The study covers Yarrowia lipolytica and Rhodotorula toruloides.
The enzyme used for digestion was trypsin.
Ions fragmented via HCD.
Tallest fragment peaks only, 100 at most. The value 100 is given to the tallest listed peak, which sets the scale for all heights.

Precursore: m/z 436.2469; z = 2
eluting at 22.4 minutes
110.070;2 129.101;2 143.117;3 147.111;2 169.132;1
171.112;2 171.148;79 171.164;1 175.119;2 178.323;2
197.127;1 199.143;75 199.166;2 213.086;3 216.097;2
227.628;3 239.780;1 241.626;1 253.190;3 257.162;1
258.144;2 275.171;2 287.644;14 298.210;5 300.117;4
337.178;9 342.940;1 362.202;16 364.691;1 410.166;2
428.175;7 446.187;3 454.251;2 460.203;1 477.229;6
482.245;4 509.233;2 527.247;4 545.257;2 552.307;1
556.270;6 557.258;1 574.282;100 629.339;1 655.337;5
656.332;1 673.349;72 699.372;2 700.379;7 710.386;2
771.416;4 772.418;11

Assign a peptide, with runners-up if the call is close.
VVVPDSQK (prob. 99%)

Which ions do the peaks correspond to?
129.101: y1-18 | 147.111: y1 | 169.132: int(VP-28) | 171.148: a2 | 197.127: int(VP) | 199.143: b2 | 213.086: int(PD) | 216.097: int(SQ) | 257.162: y2-18 | 258.144: y2-17 | 275.171: y2 | 287.644: y5^2 | 298.210: b3 | 300.117: int(PDS) | 337.178: y6^2 | 362.202: y3 | 428.175: int(PDSQ) | 460.203: y4-17 | 477.229: y4 | 556.270: y5-18 | 557.258: y5-17 | 574.282: y5 | 655.337: y6-18 | 673.349: y6 | 772.418: y7

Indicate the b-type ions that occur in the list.
b2 and b3.